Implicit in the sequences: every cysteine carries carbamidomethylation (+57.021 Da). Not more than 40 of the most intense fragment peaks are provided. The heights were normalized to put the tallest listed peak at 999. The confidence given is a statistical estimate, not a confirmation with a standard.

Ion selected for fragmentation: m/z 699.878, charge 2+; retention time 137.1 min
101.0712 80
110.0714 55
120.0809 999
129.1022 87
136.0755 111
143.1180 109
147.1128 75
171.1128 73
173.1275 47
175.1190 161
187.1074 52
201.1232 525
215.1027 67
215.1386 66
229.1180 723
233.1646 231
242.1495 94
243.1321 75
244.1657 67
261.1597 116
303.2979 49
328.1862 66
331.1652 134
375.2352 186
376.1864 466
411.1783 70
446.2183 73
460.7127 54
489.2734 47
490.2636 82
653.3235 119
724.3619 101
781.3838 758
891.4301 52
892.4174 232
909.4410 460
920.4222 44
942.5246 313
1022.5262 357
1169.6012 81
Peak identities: 175.1190 = y1, 942.5246 = y8, 215.1027 = b2, 328.1862 = b3, 187.1074 = a2
Suggested sequence: VDLEPTVIDEIR, 55% or something unlisted, 45%
Neutral mass: 1397.741 Da

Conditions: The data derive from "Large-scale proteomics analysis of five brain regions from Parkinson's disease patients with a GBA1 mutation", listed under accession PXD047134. Organism of origin: Homo sapiens. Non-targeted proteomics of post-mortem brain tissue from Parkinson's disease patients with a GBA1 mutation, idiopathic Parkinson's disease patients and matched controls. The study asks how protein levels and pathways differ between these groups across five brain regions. Recorded for this sample: material: brain tissue; clinical group: control. Cleavage enzyme: trypsin. The measurements used Q Exactive HF as the mass spectrometer and HCD for fragmentation.